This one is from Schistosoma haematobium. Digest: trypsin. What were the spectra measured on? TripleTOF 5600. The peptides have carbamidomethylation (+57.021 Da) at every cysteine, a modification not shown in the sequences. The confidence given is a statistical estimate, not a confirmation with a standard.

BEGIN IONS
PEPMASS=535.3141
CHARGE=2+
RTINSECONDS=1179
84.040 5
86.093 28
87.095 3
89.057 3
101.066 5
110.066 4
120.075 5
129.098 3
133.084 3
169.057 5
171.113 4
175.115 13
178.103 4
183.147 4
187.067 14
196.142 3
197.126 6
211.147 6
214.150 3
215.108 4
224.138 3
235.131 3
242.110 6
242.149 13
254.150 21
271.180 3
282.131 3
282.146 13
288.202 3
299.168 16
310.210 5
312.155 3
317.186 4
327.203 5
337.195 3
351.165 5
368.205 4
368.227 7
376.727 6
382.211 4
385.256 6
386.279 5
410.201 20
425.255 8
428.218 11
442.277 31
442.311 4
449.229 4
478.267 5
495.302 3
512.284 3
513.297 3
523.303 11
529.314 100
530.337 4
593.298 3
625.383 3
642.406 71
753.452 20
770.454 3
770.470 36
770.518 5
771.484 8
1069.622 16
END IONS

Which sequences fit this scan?
EGIQISGPLR
Confidence: 99%

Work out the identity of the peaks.
169.06 is b2-H2O+; 171.11 is internal GI; 242.15 is internal IQ; 271.18 is y2-NH3+; 282.15 is b3-H2O+; 288.20 is y2+; 368.23 is y3-NH3+; 376.73 is y7-H2O++; 385.26 is y3+; 410.20 is b4-H2O+; 425.26 is y4-NH3+; 428.22 is b4+; 442.28 is y4+; 512.28 is y5-NH3+; 529.31 is y5+; 642.41 is y6+; 770.45 is y7+